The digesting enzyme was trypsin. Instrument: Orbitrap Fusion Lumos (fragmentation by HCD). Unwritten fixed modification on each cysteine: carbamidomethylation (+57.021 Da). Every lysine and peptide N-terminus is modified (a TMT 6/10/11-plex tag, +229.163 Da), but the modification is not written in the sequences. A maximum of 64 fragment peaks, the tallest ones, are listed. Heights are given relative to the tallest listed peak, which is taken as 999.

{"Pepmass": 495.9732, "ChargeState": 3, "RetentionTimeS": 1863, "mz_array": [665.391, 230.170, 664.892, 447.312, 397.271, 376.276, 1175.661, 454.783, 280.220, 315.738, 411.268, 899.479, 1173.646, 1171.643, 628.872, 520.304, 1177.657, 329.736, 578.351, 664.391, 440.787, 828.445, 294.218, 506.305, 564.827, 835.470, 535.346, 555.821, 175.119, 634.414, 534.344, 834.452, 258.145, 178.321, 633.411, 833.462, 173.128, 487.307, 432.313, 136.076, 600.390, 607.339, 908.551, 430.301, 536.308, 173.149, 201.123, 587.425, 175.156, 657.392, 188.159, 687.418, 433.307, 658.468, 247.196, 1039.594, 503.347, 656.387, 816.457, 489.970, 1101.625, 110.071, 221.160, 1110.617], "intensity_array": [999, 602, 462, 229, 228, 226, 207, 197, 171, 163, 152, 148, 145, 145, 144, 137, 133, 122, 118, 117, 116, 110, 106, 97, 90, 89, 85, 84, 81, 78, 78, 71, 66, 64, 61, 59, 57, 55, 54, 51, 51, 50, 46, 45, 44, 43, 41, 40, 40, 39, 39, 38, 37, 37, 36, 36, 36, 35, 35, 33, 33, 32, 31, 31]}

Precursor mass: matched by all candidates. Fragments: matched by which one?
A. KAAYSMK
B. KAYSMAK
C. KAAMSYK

B (KAYSMAK).

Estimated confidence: 99%
Labelled peaks: {"136.076": "Imm-Y", "230.170": "cleaved tag", "294.218": "b1^2", "329.736": "b2^2", "376.276": "y1", "411.268": "b3^2", "447.312": "y2", "454.783": "b4^2", "489.970": "parent-18^3", "520.304": "b5^2", "555.821": "b6^2", "578.351": "y3", "587.425": "b1", "658.468": "b2", "665.391": "y4", "828.445": "y5", "899.479": "y6", "908.551": "b4", "1039.594": "b5", "1110.617": "b6"}